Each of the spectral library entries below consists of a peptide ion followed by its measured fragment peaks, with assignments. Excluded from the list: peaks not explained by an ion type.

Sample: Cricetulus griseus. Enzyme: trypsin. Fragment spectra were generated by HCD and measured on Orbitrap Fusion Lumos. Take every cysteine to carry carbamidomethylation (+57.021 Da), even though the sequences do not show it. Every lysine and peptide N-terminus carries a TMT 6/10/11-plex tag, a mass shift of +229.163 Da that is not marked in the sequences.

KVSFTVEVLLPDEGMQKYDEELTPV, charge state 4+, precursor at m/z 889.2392
[
120.08 : 3 <immonium F>
136.08 : 2 <immonium Y>
185.09 : 2 <PD-CO internal>
213.09 : 5 <PD internal>
215.14 : 55 <y2>
230.17 : 16 <cleaved tag>
245.08 : 2 <DE internal>
316.19 : 3 <y3>
342.13 : 3 <PDE internal>
387.27 : 2 <b3++>
399.15 : 3 <PDEG internal>
460.80 : 3 <b4++>
511.33 : 15 <b5++>
551.86 : 3 <b6-H2O++>
560.86 : 16 <b6++>
587.43 : 3 <b1>
625.38 : 100 <b7++>
665.91 : 2 <b8-H2O++>
674.92 : 67 <b8++>
686.50 : 2 <b2>
731.46 : 21 <b9++>
764.41 : 2 <QKYD internal>
788.00 : 2 <b10++>
920.60 : 2 <b4>
1021.64 : 4 <b5>
1120.71 : 3 <b6>
1249.76 : 11 <b7>
1348.82 : 8 <b8>
1461.91 : 6 <b9>
1574.99 : 2 <b10>
1576.00 : 2 <b10 isotope>
]
Confidence: very high, 99%